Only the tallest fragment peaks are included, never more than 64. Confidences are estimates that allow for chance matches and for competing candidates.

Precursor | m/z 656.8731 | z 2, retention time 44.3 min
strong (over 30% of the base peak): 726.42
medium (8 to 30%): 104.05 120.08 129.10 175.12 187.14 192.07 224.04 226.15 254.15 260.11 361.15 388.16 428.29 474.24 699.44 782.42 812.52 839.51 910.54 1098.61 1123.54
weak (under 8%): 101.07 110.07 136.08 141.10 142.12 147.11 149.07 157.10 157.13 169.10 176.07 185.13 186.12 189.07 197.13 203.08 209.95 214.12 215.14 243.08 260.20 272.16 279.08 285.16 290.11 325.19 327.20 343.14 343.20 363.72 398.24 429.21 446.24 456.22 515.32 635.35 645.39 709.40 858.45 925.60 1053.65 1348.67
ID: LTGMAIPLNNLR [99%]
Formula: C57H101N17O16S; Monoisotopic mass: 1311.7333 Da; Mass error: -1.3 ppm; Share of listed intensity explained: 49%; Backbone bonds with an ion: 6 of 11; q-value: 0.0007; Measured neutral mass: 1311.732 Da
Fragment annotation: [(726.42, "y6"), (910.54, "y8"), (1098.61, "y10"), (839.51, "y7"), (104.05, "immonium M"), (254.15, "b3-H2O"), (361.15, "int. TGMA"), (175.12, "y1"), (187.14, "a2"), (474.24, "b5"), (290.11, "int. TGM"), (272.16, "b3"), (709.40, "y6-NH3"), (215.14, "b2"), (456.22, "b5-H2O"), (197.13, "b2-H2O"), (446.24, "a5"), (157.13, "int. AI-CO"), (325.19, "int. PLN"), (363.72, "y6^2"), (189.07, "int. GM"), (203.08, "int. MA"), (185.13, "int. AI")]
Likely also present: MQQILALSPALK (2+), giving y1 147.11, b2 260.11, y2 260.20, b3 388.16, y4 428.29, y5 515.32, y7 699.44, y8 812.52, y9 925.60

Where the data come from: Digestion of the proteins employed trypsin. Spectra from Q Exactive HF.